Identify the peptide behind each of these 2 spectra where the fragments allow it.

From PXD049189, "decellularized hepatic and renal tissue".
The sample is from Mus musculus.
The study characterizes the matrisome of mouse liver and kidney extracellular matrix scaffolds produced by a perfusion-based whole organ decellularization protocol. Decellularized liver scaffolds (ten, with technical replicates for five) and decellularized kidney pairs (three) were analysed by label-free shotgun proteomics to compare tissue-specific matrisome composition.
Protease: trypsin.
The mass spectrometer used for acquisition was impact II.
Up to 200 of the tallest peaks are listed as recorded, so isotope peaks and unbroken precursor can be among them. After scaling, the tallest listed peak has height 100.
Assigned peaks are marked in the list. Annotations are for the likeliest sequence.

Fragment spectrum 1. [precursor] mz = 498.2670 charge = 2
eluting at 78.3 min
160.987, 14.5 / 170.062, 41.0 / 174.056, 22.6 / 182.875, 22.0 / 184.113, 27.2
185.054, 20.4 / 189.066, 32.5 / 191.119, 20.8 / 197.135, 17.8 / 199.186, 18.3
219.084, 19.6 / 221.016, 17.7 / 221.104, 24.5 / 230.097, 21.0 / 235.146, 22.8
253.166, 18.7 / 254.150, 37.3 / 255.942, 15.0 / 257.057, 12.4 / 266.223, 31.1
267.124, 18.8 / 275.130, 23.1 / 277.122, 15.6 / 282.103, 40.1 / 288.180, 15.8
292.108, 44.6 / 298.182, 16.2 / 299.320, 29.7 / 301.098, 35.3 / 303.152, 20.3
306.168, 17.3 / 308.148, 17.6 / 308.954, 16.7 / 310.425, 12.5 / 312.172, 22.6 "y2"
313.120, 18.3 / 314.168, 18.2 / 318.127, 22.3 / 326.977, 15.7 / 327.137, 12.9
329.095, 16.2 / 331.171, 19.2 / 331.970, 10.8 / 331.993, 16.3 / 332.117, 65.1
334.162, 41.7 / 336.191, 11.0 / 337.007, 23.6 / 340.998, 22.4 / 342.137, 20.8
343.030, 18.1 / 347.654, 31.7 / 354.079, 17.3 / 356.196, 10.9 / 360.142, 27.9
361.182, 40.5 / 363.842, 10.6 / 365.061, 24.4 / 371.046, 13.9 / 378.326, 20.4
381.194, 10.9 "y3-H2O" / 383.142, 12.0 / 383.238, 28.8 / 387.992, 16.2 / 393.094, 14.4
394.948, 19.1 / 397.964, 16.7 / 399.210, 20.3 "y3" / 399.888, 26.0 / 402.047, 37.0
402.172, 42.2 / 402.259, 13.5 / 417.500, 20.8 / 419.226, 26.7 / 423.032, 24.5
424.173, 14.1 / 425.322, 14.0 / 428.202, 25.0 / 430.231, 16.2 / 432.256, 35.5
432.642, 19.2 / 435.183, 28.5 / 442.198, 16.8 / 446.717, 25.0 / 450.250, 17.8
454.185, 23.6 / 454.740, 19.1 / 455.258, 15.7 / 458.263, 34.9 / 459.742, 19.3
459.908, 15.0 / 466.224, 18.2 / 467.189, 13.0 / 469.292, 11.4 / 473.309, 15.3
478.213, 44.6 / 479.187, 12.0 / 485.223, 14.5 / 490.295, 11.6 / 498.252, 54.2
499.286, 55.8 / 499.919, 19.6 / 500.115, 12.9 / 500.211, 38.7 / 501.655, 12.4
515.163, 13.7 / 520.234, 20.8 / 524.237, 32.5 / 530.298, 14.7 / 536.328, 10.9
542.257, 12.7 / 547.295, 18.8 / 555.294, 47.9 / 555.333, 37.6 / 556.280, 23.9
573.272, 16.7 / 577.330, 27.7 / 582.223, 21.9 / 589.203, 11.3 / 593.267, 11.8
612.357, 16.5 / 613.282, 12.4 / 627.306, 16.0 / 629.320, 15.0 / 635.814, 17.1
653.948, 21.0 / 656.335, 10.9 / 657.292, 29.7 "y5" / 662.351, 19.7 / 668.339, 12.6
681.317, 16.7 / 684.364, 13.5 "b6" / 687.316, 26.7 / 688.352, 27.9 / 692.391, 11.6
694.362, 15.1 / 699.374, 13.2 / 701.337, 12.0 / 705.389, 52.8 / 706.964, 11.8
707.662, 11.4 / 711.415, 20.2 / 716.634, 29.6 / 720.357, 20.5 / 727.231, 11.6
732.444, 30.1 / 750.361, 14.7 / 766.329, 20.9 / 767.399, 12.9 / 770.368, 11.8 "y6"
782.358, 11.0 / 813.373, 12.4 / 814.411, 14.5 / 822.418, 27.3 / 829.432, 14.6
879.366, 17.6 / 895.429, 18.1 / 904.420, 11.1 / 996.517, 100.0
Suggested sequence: KPLEESHR
ID confidence: 75%
Not ruled out: something else, 25%

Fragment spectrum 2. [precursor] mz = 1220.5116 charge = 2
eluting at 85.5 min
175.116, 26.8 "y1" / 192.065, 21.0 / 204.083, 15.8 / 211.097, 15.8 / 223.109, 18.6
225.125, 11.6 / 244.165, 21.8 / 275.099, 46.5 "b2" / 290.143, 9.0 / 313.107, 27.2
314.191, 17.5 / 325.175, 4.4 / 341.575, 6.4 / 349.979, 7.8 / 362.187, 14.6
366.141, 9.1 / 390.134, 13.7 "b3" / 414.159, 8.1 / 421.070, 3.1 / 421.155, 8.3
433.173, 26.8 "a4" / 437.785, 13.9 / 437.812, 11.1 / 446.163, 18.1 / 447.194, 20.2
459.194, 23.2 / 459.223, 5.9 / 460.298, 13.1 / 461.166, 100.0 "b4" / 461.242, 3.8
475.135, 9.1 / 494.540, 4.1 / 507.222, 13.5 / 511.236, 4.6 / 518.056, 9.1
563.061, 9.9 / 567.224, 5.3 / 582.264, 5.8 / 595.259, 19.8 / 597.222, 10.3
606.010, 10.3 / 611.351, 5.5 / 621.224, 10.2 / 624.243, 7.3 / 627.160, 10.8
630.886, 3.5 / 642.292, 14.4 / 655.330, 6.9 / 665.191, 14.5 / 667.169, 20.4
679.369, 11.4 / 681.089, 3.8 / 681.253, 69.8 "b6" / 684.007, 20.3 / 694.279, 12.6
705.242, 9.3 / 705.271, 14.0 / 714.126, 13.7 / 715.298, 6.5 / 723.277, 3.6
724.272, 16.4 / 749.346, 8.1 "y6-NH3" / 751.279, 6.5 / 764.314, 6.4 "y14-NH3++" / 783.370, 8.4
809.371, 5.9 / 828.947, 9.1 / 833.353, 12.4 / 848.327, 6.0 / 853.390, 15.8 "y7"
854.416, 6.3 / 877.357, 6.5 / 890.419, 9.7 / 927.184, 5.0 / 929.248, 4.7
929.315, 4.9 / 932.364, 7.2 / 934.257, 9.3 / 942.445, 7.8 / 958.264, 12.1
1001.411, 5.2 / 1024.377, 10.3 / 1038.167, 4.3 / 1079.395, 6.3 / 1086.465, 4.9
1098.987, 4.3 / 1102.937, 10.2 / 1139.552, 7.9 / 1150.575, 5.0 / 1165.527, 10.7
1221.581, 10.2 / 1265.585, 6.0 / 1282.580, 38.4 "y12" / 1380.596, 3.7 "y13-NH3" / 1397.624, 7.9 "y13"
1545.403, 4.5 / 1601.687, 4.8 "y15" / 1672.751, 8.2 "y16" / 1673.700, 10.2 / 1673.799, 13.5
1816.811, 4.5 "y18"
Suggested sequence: [Gln->pyro-Glu]-QYDAYGSAGFDPGTSSSGQGYWR
ID confidence: 99%
Not ruled out: none close
PTMs: cyclisation to pyroglutamate on the N-terminus; Matched intensity: 30%; Bonds covered: 11 of 22; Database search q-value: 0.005